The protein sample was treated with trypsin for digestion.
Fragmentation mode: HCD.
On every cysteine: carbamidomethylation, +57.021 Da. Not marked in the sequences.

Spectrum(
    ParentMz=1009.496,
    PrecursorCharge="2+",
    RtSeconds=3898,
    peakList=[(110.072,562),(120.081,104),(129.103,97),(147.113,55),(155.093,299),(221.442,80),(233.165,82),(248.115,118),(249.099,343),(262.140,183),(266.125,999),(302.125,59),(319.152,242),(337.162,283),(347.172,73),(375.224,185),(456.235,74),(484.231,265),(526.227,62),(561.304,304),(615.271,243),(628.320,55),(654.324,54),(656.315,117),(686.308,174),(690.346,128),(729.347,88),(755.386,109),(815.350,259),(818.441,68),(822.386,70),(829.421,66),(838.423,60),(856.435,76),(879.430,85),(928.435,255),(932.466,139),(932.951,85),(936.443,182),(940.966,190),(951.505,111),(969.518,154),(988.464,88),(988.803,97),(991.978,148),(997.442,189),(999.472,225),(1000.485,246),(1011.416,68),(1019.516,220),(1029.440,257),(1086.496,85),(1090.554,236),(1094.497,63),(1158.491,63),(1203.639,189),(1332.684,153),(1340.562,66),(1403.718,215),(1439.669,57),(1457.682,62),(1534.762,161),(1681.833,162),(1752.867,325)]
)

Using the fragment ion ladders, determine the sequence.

The precursor appears at m/z 1009.496 with charge 2+; its neutral mass is 2016.977 Da.

The y ladder begins at 19.018 (water plus a proton) and is read from the C-terminus:
y1 147.113: +128.095 = K
y2 262.140: +115.027 = D
y3 375.224: +113.084 = L/I
y4 561.304: +186.080 = W
y5 690.346: +129.042 = E
y6 818.441: +128.095 = K
y8 1019.516: +201.075 = a gap that fits N + S (order open)
y9 1090.554: +71.038 = A
y10 1203.639: +113.085 = L/I
y11 1332.684: +129.045 = E
y12 1403.718: +71.034 = A
y13 1534.762: +131.044 = M
y14 1681.833: +147.071 = F
y15 1752.867: +71.034 = A
From the last y ion to the whole peptide (MH+): 265.12 = a gap that fits H + Q (order open)

Stepping through the b ions from the N-terminus, beginning from a proton (1.007):
b2 266.125: +265.118 = a gap that fits H + Q (order open)
b3 337.162: +71.037 = A
b4 484.231: +147.069 = F
b5 615.271: +131.040 = M
b6 686.308: +71.037 = A
b7 815.350: +129.042 = E
b8 928.435: +113.085 = L/I
b9 999.472: +71.037 = A
b10 1086.496: +87.024 = S
b? 1457.682: +371.186 = a gap (residues unknown)

Between the cleavages of b 1086.496 and y 818.441, by the precursor mass: 114.05 = N

So far the sequence reads <265.118>AFMAELASNKEWLDK, with masses in place of the unread parts. L is written for L/I.

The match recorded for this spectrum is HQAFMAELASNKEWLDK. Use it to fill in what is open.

The gap of 265.118 is HQ, calculated 265.117.
Peptide mass: 2016.973 Da (calculated).

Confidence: 0.99
Interpreted peaks:
mz,ion
266.125,b2
110.072,imm(H)
249.099,b2-NH3
1752.867,y15
561.304,y4
337.162,b3
484.231,b4
815.350,b7
928.435,b8
1000.485,precursor-H2O(2+)
615.271,b5
319.152,b3-H2O
1090.554,y9
999.472,b9
1019.516,y8
1403.718,y12
940.966,y16(2+)
1203.639,y10
375.224,y3
262.140,y2
936.443,b16(2+)
686.308,b6
1681.833,y14
1534.762,y13
1332.684,y11
690.346,y5
248.115,b2-H2O
656.315,b12-NH3(2+)
120.081,imm(F)
129.103,y1-H2O
729.347,b13(2+)
1086.496,b10
456.235,a4
347.172,int(QAF)
822.386,b14(2+)
818.441,y6
1457.682,b13
1439.669,b13-H2O
147.113,y1
Another precursor seems to contribute: FLSNGHVTIPGQQDKDMFQETMEAM(ox)R [z=3] - b7 755.386, b8 856.435, b9 969.518, y9 1158.491